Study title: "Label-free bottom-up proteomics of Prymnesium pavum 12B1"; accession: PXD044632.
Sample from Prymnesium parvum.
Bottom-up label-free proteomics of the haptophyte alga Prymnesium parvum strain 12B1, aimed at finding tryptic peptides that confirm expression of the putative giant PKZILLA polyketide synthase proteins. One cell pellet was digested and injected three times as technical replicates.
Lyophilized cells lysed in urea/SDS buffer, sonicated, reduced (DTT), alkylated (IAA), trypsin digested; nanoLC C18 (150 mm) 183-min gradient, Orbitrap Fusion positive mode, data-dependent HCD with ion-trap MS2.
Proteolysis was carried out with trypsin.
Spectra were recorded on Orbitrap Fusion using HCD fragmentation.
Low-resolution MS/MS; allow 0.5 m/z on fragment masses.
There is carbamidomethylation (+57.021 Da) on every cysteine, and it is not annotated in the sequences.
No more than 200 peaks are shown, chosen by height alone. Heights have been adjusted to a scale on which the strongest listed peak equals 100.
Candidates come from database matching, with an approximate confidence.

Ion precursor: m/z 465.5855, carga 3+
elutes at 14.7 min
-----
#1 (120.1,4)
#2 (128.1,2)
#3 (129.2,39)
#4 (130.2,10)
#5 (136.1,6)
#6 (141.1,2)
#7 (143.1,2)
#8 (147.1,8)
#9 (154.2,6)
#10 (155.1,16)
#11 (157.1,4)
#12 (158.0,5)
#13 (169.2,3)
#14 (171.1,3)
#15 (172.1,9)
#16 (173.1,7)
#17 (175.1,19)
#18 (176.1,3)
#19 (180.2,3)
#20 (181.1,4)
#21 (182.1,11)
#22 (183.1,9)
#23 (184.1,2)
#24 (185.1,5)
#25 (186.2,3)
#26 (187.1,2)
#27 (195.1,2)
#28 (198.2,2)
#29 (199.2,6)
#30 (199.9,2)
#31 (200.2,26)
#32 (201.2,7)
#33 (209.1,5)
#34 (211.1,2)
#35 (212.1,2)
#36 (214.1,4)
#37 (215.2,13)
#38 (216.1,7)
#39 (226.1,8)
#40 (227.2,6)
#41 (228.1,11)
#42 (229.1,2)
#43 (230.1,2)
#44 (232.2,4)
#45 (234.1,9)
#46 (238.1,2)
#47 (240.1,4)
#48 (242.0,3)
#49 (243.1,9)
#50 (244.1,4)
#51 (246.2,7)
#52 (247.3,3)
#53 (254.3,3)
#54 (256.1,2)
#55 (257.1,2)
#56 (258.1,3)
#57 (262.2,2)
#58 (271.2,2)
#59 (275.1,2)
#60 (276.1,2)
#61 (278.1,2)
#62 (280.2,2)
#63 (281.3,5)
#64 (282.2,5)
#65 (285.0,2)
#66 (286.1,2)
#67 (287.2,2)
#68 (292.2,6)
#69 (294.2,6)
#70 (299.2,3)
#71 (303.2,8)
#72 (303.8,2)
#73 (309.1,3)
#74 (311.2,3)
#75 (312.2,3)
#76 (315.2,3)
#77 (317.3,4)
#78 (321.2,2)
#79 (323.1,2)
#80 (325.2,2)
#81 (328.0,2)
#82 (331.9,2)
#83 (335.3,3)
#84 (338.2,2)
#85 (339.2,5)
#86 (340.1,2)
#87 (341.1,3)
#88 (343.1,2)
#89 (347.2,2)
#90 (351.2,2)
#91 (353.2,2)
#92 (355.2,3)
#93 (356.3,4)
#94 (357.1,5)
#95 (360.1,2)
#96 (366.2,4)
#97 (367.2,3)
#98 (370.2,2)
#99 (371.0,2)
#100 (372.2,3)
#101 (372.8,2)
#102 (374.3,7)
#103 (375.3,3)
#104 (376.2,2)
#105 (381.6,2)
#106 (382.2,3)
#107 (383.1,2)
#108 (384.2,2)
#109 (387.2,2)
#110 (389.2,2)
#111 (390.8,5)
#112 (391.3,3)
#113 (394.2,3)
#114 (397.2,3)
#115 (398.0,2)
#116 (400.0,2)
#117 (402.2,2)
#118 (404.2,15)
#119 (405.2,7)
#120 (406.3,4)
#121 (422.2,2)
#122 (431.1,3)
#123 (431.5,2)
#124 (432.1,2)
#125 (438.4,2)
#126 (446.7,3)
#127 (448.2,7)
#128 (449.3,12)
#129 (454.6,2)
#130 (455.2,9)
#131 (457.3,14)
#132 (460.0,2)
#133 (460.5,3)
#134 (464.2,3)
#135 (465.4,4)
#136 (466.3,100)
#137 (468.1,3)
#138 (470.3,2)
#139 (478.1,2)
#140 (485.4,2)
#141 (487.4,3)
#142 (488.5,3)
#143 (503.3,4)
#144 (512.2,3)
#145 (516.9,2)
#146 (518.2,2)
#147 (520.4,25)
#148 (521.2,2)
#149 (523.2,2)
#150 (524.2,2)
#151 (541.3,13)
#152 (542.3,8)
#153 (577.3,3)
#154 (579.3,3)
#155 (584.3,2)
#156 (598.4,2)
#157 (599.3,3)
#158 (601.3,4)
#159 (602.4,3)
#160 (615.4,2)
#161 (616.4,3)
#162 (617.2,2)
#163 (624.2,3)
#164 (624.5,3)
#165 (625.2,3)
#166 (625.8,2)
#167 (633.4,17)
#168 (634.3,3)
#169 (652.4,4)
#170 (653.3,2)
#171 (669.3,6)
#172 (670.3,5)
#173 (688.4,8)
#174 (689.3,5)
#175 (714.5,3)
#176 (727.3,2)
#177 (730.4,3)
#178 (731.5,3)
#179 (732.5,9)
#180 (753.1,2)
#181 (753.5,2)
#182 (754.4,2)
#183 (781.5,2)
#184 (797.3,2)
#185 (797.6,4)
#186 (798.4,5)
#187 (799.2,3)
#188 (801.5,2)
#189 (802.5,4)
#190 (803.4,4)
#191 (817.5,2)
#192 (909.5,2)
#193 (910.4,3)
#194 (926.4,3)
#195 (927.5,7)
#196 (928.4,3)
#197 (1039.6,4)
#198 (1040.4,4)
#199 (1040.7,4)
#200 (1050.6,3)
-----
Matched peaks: {"175.1": "y1 +R", "303.2": "y2 +Q", "404.2": "y3 +T", "541.3": "y4 +H", "669.3": "y5 +Q", "335.3": "y5^2", "926.4": "y7 +EQ", "1039.6": "y8 +L", "520.4": "y8^2", "243.1": "b2 +KN", "356.3": "b3 +I", "598.4": "b5 +LE", "157.1": "y1-H2O", "339.2": "b3-NH3", "215.2": "a2", "455.2": "y7-NH3^2 or y7-H2O^2"}
Possible peptides:
1. KNILEQQHTQR (prob. 99%)
Modifications: none | Precursor error: -5.7 ppm | Share of listed intensity explained: 15% | Bond coverage: 9 of 10 | Stretches of unproven order: K1-N2